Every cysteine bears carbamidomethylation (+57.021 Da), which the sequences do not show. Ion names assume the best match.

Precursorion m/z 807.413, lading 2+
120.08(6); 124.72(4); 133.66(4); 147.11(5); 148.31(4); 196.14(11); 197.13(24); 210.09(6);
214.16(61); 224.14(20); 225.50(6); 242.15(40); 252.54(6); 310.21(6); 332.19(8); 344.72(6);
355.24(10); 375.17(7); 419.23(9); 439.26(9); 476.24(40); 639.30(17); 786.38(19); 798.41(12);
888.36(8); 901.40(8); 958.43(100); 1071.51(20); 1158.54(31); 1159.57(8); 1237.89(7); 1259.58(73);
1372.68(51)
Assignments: 147.11: y1 +K, 332.19: y3 +GQ, 419.23: y4 +S, 476.24: y5 +G, 639.30: y6 +Y, 786.38: y7 +F, 901.40: y8 +D, 958.43: y9 +G, 1071.51: y10 +I, 1158.54: y11 +S, 1259.58: y12 +T, 1372.68: y13 +I, 242.15: b2 +QL, 355.24: b3 +I, 224.14: b2-18, 439.26: b4-17, 214.16: a2, 798.41: prec-18^2, 120.08: imm F
ID: QLITSIGDFYGSGQK [0.99]
Modified residues: none | Matched intensity: 84% | Cleavages seen: 12 of 14 | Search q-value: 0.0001 | Protein match: T-cell activation inhibitor, mitochondrial (LOC113497789, A0A7E5VYW4) | Protein positions: 323-337 | Species: Trichoplusia ni | Order taken from the database: Q1-L2, G13-Q14

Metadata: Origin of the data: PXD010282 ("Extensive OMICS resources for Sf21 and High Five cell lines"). Species listed for the study: Spodoptera frugiperda and Trichoplusia ni. Digestion of the proteins employed trypsin. Note that fragments of known charge are reported as if singly charged.